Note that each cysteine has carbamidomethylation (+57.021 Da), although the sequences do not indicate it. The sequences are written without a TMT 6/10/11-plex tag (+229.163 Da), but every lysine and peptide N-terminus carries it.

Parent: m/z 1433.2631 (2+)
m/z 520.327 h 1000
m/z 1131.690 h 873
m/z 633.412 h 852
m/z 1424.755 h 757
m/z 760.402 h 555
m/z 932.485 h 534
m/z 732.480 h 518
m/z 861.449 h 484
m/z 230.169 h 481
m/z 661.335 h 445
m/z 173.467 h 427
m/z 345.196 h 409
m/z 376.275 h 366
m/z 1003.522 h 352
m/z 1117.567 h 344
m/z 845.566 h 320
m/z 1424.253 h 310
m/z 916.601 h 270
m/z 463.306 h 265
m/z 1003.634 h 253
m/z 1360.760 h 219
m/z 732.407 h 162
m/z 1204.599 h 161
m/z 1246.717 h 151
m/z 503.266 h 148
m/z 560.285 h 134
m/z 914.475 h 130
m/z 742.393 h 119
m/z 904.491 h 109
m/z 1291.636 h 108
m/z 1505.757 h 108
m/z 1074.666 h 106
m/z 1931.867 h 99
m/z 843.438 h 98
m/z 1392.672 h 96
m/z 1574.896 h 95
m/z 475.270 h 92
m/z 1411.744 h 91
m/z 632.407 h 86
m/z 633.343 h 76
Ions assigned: 520.327 [y3]; 1131.690 [y10]; 633.412 [y4]; 1424.755 [prec-17(2+)]; 760.402 [b6]; 932.485 [b8]; 732.480 [y5]; 861.449 [b7]; 230.169 [whole tag]; 661.335 [b5]; 345.196 [b1]; 376.275 [y1]; 1003.522 [b9]; 1117.567 [b10]; 845.566 [y6]; 1424.253 [prec-18(2+)]; 916.601 [y7]; 463.306 [y2]; 1003.634 [y8]; 1360.760 [y12]; 732.407 [a6]; 1204.599 [b11]; 1246.717 [y11]; 503.266 [b3]; 560.285 [b4]; 914.475 [b8-18]; 742.393 [b6-18]; 904.491 [a8]; 1291.636 [b12]; 1505.757 [b14]; 1074.666 [y9]; 843.438 [b7-18]; 1392.672 [b13]; 1574.896 [y14]; 475.270 [a3]; 633.343 [a5]
Best match: DGTGTVTAANSSTLNDGASALVLGSK - high, 99%
PTMs: only the fixed ones
Calculated mass: 2864.5133 Da
Bond coverage: 24 of 25
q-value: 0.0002
Taxon: Chaetomium thermophilum

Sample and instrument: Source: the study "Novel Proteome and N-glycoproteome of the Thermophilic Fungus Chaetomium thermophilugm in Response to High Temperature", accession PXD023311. Source species: Thermochaetoides thermophila. Protease: trypsin. The peptide ions were fragmented by HCD; the mass spectrometer was Q Exactive Plus.